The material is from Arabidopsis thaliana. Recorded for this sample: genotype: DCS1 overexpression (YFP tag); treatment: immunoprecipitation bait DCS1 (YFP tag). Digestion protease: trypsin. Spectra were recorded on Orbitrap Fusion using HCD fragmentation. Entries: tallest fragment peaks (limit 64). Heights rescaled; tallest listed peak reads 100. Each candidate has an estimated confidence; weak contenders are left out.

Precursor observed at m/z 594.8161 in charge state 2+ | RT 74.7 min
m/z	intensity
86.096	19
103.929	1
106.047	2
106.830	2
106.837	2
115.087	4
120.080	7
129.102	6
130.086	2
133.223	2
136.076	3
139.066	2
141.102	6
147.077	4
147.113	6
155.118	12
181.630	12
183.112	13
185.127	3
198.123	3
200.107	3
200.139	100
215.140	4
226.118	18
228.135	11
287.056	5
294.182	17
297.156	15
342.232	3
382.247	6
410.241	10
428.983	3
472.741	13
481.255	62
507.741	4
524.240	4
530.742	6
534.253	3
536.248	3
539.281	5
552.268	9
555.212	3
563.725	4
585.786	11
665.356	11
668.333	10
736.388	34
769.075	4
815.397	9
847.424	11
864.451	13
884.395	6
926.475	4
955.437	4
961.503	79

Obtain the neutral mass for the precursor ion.
Multiplying (m/z − 1.00728) by 2 gives a neutral mass of 1187.618 Da.

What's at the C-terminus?
K, lysine.

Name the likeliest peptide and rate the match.
NIPQAIEEFK (confidence 0.99)

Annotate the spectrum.
86.096 imm L/I
120.080 imm F
129.102 y(1)-H2O
130.086 y(1)-NH3
147.113 y(1)
198.123 internal PQ-CO
200.139 a(2)
226.118 internal PQ
228.135 b(2)
294.182 y(2)
297.156 internal PQA
410.241 internal IPQA
472.741 y(8)-NH3²⁺
481.255 y(8)²⁺
534.253 y(4)-H2O
539.281 internal PQAIE
552.268 y(4)
665.356 y(5)
736.388 y(6)
847.424 y(7)-NH3
864.451 y(7)
961.503 y(8)

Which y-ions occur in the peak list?
y1, y2, y4, y5, y6, y7 and y8.

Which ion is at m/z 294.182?
That peak, m/z 294.182, is y(2): the last 2 residues (FK), charge 1+.

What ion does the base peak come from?
Identity of m/z 200.139: a(2) - the first 2 residues (NI), charge 1+, minus CO.

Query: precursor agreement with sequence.
Since the calculated m/z is 594.8166, the error works out to -0.8 ppm.